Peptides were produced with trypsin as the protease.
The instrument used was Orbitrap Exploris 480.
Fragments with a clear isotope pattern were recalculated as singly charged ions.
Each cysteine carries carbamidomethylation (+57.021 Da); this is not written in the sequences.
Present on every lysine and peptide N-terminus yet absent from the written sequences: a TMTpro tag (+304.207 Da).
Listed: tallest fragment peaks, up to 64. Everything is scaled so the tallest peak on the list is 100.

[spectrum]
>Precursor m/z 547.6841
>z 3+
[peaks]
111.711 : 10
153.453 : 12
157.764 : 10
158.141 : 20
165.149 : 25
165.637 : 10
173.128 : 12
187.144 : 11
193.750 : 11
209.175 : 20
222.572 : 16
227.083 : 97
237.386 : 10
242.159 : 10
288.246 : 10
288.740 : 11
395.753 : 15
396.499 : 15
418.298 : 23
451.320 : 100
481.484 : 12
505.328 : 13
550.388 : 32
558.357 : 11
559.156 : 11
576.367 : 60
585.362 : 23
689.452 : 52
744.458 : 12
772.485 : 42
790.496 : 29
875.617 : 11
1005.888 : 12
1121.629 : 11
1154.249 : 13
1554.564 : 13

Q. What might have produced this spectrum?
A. LSALTLSTVK (firm, 99%)

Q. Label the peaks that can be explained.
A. 451.320 [y1]; 550.388 [y2]; 418.298 [b1]; 505.328 [b2]; 576.367 [b3]; 689.452 [b4]; 790.496 [b5]; 558.357 [b3-H2O]; 772.485 [b5-H2O]

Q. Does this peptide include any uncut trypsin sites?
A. Missed sites: 0.